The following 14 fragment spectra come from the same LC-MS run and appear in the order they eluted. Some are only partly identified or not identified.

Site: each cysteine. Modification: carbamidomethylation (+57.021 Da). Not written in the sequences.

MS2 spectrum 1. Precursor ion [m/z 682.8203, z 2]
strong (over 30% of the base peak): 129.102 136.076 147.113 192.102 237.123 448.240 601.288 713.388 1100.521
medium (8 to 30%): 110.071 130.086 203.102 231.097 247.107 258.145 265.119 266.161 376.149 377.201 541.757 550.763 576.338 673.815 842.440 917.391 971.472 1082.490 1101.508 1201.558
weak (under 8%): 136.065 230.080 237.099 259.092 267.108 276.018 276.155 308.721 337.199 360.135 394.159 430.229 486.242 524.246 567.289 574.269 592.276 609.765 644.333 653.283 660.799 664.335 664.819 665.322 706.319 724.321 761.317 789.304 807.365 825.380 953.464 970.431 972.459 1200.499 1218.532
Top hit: YTEEEHKATEK - 0.99
Calculated mass: 1363.6256 Da
Bond coverage: 10 of 10
Source protein: GTPase IMAP family member 4 (GIMAP4, Q9NUV9)
Matched peaks:
  136.076 imm Y
  237.123 a2
  129.102 y1-H2O
  601.288 y10^2
  448.240 y4
  1100.521 y9
  147.113 y1
  713.388 y6
  247.107 b2-H2O
  265.119 b2
  673.815 parent-H2O^2
  971.472 y8
  842.440 y7
  576.338 y5
  130.086 y1-NH3
  376.149 b3-H2O
  550.763 y9^2
  231.097 internal TE
  377.201 y3
  110.071 imm H
  541.757 y9-H2O^2
  258.145 y2-H2O
  917.391 b7
  266.161 internal HK
  203.102 internal TE-CO
  1201.558 y10
  1082.490 y9-H2O
  592.276 y10-H2O^2
  259.092 internal EE
  970.431 b8-H2O
  486.242 y8^2
  789.304 b6
  276.155 y2
  524.246 internal EEHK
  953.464 y8-H2O
  609.765 b10^2
  1200.499 b10-H2O
  1218.532 b10
  267.108 internal EH
  430.229 y4-H2O
  394.159 b3
  337.199 internal HKA

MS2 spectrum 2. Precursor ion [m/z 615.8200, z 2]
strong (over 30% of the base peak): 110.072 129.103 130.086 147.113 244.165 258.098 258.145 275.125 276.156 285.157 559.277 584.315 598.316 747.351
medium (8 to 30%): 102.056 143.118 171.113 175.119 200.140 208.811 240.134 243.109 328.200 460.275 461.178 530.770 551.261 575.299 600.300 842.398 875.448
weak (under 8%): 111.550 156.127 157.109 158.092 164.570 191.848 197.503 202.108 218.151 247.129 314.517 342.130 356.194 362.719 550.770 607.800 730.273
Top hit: IGNAKGDDALEK - 0.99
Calculated mass: 1229.6252 Da
Bond coverage: 10 of 11
Source protein: Phosphoserine aminotransferase (PSAT1, Q9Y617)
Matched peaks:
  129.103 y1-H2O
  747.351 y7
  147.113 y1
  285.157 b3
  559.277 y11^2
  258.145 y2-H2O
  276.156 y2
  130.086 y1-NH3
  171.113 b2
  875.448 y8
  842.398 b9
  102.056 imm E
  143.118 a2
  460.275 y4
  575.299 y5
  328.200 a4
  530.770 y10^2
  243.109 internal GNA
  550.770 y11-NH3^2
  356.194 b4

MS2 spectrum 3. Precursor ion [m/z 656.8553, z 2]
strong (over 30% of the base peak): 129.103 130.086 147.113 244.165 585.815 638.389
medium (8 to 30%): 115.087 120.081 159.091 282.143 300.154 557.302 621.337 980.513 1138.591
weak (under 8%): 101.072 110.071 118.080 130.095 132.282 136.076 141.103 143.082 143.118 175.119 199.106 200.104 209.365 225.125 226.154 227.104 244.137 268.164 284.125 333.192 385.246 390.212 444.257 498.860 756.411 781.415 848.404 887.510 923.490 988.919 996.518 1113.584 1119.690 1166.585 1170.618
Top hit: AAGPELRVEGWK - 0.99
Calculated mass: 1311.6935 Da
Bond coverage: 7 of 11
Source protein: Queuosine 5'-phosphate N-glycosylase/hydrolase (QNG1, Q5T6V5)
Matched peaks:
  129.103 y1-H2O
  147.113 y1
  585.815 y10^2
  130.086 y1-NH3
  621.337 y11^2
  557.302 y9^2
  159.091 imm W
  115.087 a2
  980.513 b10
  1138.591 a11
  1170.618 y10
  390.212 y3
  1166.585 b11
  333.192 y2
  143.082 b2
  1113.584 y9
  887.510 y7
  199.106 internal PE-CO
  200.104 b3
  444.257 y7^2
  756.411 y6-H2O
  227.104 internal PE
  923.490 b9
  284.125 internal GPE

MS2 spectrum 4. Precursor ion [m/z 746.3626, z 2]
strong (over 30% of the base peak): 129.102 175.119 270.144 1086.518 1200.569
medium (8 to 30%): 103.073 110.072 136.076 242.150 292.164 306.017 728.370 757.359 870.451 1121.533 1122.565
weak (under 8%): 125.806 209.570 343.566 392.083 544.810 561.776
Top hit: YKNSEINFSFSR - 0.90
Calculated mass: 1490.7154 Da
Bond coverage: 5 of 11
Source protein: Protein phosphatase Mn(2+)-dependent 1K (PPM1K, Q8N3J5)
Matched peaks:
  1200.569 y10
  1086.518 y9
  175.119 y1
  136.076 imm Y
  870.451 y7
  292.164 b2
  757.359 y6

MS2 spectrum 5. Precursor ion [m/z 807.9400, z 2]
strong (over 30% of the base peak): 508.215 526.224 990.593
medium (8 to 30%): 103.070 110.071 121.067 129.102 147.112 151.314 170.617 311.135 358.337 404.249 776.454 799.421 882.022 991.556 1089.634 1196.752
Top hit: [Gln->pyro-Glu]-QAQNTVTLATSIKEK - 0.90
Calculated mass: 1613.8625 Da
Bond coverage: 6 of 14
Source protein: Citramalyl-CoA lyase, mitochondrial (CLYBL, Q8N0X4)
Matched peaks:
  990.593 y9
  508.215 b5-H2O
  526.224 b5
  311.135 b3
  129.102 y1-H2O
  1089.634 y10
  776.454 y7
  404.249 y3
  799.421 parent-NH3^2
  147.112 y1

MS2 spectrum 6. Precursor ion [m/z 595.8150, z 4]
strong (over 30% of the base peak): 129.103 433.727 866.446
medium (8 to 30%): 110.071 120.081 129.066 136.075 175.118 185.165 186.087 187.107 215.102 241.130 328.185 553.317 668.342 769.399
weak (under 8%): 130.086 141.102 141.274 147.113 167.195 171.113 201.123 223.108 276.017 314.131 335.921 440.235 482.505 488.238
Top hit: AGGMATTGKEAVLDVIPTDIHQR - 0.90
Calculated mass: 2379.2216 Da
Bond coverage: 8 of 22
Source protein: Fructose-1,6-bisphosphatase 1 (FBP1, P09467)
Matched peaks:
  866.446 y7
  433.727 y7^2
  186.087 b3
  553.317 y4
  110.071 imm H
  187.107 internal DV-CO
  328.185 internal VLD
  769.399 y6
  175.118 y1
  215.102 internal DV
  668.342 y5
  129.066 b2
  440.235 y3
  171.113 internal AV

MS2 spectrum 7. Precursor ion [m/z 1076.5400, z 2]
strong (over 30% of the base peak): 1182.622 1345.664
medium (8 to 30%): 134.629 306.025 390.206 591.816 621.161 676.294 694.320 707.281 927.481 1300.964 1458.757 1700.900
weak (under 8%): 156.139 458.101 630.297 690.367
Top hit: DGSGLTYIYPGTSHVTLGGTR - 0.60
Matched peaks:
  1182.622 y12
  1345.664 y13
  591.816 y12^2
  676.294 b7-H2O
  1458.757 y14
  390.206 y4
  927.481 y9

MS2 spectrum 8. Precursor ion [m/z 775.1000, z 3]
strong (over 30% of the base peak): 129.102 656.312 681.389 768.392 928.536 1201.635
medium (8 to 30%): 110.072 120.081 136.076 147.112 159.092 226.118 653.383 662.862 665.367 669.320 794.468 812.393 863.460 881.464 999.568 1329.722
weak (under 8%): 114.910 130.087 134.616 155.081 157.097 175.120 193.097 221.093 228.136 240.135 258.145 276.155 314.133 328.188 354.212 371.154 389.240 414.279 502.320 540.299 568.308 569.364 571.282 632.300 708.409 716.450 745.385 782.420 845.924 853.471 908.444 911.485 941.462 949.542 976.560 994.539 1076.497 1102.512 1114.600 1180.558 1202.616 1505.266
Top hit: [Acetyl]-GTPQKDVIIKSDAPDTLLLEK - 0.99
Calculated mass: 2322.2682 Da
Bond coverage: 15 of 20
Source protein: Geranylgeranyl transferase type-2 subunit beta (RABGGTB, P53611)
Matched peaks:
  129.102 y1-H2O
  928.536 y8
  1201.635 y11
  768.392 b7
  681.389 internal PQKDVI
  881.464 b8
  147.112 y1
  863.460 b8-H2O
  669.320 b6
  665.367 y12^2
  1329.722 y12
  653.383 internal PDTLLL
  662.862 b12^2
  999.568 y9
  258.145 y2-H2O
  389.240 y3
  568.308 internal PQKDV
  994.539 b9
  130.087 y1-NH3
  276.155 y2
  716.450 y6
  976.560 b9-H2O
  845.924 b16-H2O^2
  314.133 internal PDT
  1114.600 y10
  708.409 y19^3
  354.212 internal PQK
  949.542 y17^2
  502.320 y4
  540.299 internal PDTLL
  371.154 internal SDAP
  911.485 b17^2
  328.188 internal DVI

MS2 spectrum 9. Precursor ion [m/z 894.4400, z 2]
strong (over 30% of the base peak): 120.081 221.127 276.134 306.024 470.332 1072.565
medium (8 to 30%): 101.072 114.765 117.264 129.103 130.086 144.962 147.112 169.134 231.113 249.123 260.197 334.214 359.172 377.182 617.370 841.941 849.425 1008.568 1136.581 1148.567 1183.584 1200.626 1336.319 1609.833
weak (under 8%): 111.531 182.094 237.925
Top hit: GAFTFQGSM[Oxidation]IDM[Oxidation]PLLK - 0.90
Calculated mass: 1786.8634 Da
Bond coverage: 7 of 15
Source protein: Citramalyl-CoA lyase, mitochondrial (CLYBL, Q8N0X4)
Matched peaks:
  120.081 imm F
  1072.565 y10-CH4SO
  470.332 y4
  276.134 b3
  221.127 internal FT-CO
  231.113 internal FT-H2O
  249.123 internal FT
  617.370 y5
  1136.581 y10
  377.182 b4
  359.172 b4-H2O
  130.086 y1-NH3
  1200.626 y11-CH4SO
  260.197 y2
  129.103 y1-H2O
  147.112 y1
  101.072 a2

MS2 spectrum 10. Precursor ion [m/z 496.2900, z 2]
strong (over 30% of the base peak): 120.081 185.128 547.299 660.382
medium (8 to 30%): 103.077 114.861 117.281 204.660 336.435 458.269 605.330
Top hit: LAFLAFPGR - 0.90
Calculated mass: 990.5651 Da
Bond coverage: 3 of 8
Source protein: Glycolipid transfer protein domain-containing protein 2 (GLTPD2, A6NH11)
Matched peaks:
  120.081 imm F
  547.299 y5
  660.382 y6
  185.128 b2

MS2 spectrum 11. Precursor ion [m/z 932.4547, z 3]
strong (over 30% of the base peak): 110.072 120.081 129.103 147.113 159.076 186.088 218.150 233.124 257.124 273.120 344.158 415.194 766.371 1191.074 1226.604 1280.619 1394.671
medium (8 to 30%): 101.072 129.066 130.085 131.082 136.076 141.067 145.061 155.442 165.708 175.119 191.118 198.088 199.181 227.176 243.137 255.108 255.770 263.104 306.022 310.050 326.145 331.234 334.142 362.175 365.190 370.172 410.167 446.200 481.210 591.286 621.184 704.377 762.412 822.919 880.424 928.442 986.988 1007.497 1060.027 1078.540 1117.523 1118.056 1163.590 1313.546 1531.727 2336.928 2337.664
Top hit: ASGQAFDFVLDLHNTTANMGTCLIAK - 0.99
Calculated mass: 2794.3418 Da
Bond coverage: 15 of 25
Source protein: N-acyl-aromatic-L-amino acid amidohydrolase (carboxylate-forming) (ACY3, Q96HD9)
Matched peaks:
  120.081 imm F
  186.088 internal GQ
  159.076 b2
  129.103 y1-H2O
  1394.671 y13
  273.120 internal SGQ
  257.124 internal GQA
  218.150 y2
  1191.074 y21^2
  766.371 y14^2
  344.158 b4
  110.072 imm H
  1280.619 y12
  1226.604 y22^2
  415.194 b5
  147.113 y1
  101.072 imm Q
  263.104 internal FD
  762.412 y7
  331.234 y3
  131.082 a2
  198.088 b3-H2O
  1078.540 y10
  334.142 internal AFD
  145.061 internal SG
  1531.727 y14
  326.145 b4-H2O
  1007.497 y9
  141.067 b2-H2O
  1060.027 y19^2
  880.424 y16^2
  822.919 y15^2
  928.442 y17-NH3^2
  227.176 internal LI
  199.181 internal LI-CO
  130.085 y1-NH3
  365.190 internal LHN
  481.210 internal AFDF
  255.108 internal SGQ-H2O

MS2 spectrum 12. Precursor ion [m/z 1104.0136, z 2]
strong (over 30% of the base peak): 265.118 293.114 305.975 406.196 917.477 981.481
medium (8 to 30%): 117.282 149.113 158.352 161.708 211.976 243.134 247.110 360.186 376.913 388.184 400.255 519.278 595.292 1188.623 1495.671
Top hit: EYIIEGFENMPAAFMGM[Oxidation]LK - 0.45; or EYIIEGFENMPAAFM[Oxidation]GMLK - 0.45
Too few site-determining ions to place the modification firmly.
Source protein: Prostaglandin reductase 1 (PTGR1, Q14914)
Matched peaks for the leading candidate:
  293.114 b2
  981.481 y9
  406.196 b3
  265.118 a2
  388.184 b3-H2O
  595.292 y5
  243.134 internal IE
  400.255 y4-CH4SO
  519.278 b4

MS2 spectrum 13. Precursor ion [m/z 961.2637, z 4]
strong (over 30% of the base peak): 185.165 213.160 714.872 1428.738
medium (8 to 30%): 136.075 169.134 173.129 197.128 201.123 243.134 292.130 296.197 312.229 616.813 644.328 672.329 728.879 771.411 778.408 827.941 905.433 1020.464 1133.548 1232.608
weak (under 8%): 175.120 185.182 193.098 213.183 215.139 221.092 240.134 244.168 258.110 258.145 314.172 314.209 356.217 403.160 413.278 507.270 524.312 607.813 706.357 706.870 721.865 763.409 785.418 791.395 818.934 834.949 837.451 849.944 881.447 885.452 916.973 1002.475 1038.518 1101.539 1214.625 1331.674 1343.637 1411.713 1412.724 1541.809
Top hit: VLVTGGAGYIGSHTVLELLEAGYLPVVIDNFHNAFR - 0.99
Calculated mass: 3841.0203 Da
Bond coverage: 19 of 35
Source protein: UDP-glucose 4-epimerase (GALE, Q14376)
Matched peaks:
  1428.738 y12
  213.160 b2
  185.165 a2
  714.872 y12^2
  1133.548 y9
  136.075 imm Y
  1020.464 y8
  1232.608 y10
  197.128 internal PV
  905.433 y7
  771.411 y13^2
  243.134 internal LE
  616.813 y10^2
  169.134 internal PV-CO
  296.197 internal PVV
  201.123 internal VT
  292.130 internal AGY
  644.328 y5
  312.229 b3
  173.129 internal VT-CO
  827.941 b17^2
  356.217 internal LEL
  706.357 y12-NH3^2
  1541.809 y13
  175.120 y1
  507.270 y4
  221.092 internal GY
  706.870 b15^2
  258.110 internal EAG
  607.813 y10-H2O^2
  1214.625 y10-H2O
  314.209 internal LVT
  791.395 y6
  881.447 y15^2
  314.172 internal LEA
  413.278 b4
  1331.674 y11
  1411.713 y12-NH3
  763.409 b16^2
  258.145 internal VTG
  240.134 internal VTG-H2O
  916.973 y16^2
  193.098 internal GY-CO
  215.139 internal LE-CO
  818.934 b17-H2O^2

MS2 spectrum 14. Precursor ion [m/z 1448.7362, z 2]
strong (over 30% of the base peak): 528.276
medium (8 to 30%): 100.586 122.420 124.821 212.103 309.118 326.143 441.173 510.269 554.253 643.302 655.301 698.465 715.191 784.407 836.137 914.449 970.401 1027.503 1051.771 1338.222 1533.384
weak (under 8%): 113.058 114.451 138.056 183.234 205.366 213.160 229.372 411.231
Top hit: LVEALEENELTSLAEDLLGLTDPNGGLA - 0.60
Matched peaks:
  528.276 y6
  1027.503 b9
  212.103 internal PN
  643.302 y7
  784.407 b7
  914.449 y10
  326.143 internal PNGG
  213.160 b2

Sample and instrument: Species: Homo sapiens. Sample conditions: run type: fraction series; material: kidney cortex biopsy, pooled; fraction: gel slice 16. The digest was prepared with trypsin. Measurements were performed with Q Exactive HF as the instrument.